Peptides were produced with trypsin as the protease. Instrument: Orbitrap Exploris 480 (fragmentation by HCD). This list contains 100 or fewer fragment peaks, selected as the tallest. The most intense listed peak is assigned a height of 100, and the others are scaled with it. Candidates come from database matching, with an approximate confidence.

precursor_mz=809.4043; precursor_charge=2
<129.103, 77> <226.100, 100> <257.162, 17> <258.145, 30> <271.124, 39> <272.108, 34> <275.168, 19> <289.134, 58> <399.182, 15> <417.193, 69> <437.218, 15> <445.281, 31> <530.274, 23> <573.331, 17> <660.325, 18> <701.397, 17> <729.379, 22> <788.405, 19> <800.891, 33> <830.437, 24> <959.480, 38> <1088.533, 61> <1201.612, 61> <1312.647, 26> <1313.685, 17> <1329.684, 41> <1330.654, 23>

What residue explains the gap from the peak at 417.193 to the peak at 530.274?
The gap comes to 113.081. The residue that fits is leucine or isoleucine (L/I), residue mass 113.084.

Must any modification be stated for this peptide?
Yes, this peptide carries carbamidomethylation on C1.

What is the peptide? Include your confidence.
C[Carbamidomethyl]KQLEEEQQGLQK - 99%

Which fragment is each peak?
y1-H2O = 129.103; b3 = 417.193; y10 = 1201.612; y9 = 1088.533; b2 = 289.134; y11 = 1329.684; b2-H2O = 271.124; y8 = 959.480; b2-NH3 = 272.108; parent-NH3(2+) = 800.891; y4 = 445.281; y2-NH3 = 258.145; y11-NH3 = 1312.647; y7 = 830.437; b4 = 530.274; y12(2+) = 729.379; y2 = 275.168; y2-H2O = 257.162; y5 = 573.331; y6 = 701.397; b3-H2O = 399.182